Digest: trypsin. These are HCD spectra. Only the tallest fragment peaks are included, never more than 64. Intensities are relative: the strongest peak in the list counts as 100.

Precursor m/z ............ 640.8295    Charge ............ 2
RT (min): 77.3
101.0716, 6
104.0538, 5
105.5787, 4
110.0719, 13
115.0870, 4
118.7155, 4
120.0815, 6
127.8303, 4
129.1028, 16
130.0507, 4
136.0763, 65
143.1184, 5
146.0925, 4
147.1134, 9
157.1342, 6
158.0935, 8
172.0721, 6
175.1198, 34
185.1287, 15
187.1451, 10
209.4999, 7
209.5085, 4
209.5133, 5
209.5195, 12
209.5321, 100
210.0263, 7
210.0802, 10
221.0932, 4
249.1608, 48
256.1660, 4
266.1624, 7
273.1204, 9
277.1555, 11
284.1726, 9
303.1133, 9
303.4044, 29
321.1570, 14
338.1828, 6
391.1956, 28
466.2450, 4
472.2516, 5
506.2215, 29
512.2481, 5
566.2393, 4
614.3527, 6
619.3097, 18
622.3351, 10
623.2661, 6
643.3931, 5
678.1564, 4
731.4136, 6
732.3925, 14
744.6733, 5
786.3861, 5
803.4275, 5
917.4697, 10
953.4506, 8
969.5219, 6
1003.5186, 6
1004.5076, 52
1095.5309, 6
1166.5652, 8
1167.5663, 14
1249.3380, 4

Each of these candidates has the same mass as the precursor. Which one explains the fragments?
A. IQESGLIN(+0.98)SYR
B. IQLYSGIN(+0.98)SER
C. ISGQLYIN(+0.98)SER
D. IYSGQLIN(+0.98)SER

Candidate D.

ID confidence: near certain
Fragment annotation: y1 (175.1198); y3 (391.1956); y4 (506.2215); y5 (619.3097); y6 (732.3925); y8 (917.4697); y9 (1004.5076); y10 (1167.5663); b2 (277.1555); y1-NH3 (158.0935); a2 (249.1608); internal SGQ (273.1204); imm(Q) (101.0716); imm(Y) (136.0763)